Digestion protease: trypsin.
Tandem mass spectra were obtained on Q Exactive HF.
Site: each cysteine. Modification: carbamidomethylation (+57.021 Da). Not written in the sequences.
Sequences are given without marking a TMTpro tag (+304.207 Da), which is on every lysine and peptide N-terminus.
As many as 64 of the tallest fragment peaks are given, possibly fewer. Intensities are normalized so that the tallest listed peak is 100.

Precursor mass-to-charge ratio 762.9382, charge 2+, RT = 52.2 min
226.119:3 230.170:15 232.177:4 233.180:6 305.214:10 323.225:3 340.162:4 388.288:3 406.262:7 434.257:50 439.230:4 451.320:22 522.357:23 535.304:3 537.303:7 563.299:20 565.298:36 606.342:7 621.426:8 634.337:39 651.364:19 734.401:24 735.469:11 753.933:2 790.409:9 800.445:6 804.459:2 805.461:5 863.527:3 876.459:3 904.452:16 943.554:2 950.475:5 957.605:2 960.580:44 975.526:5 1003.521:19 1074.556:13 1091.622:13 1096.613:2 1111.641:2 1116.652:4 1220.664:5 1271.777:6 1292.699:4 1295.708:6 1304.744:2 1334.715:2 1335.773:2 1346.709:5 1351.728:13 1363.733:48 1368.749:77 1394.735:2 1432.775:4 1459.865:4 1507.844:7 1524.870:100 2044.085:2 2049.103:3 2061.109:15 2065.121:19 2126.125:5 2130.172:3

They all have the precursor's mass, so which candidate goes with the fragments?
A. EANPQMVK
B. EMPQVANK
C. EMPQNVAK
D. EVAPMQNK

C; EMPQNVAK. b and y ions matched to peaks: 4 for A, 9 for B, 13 for C and 4 for D.

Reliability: 0.99
Labelled peaks:
  451.320 y1
  522.357 y2
  621.426 y3
  735.469 y4
  863.527 y5
  960.580 y6
  1091.622 y7
  434.257 b1
  565.298 b2
  790.409 b4
  904.452 b5
  1003.521 b6
  1074.556 b7
  943.554 y6-NH3
  406.262 a1
  537.303 a2
  876.459 a5
  975.526 a6
  753.933 parent-H2O²⁺
  1524.870 parent
  340.162 internal PQN
  439.230 internal PQNV
  305.214 cleaved tag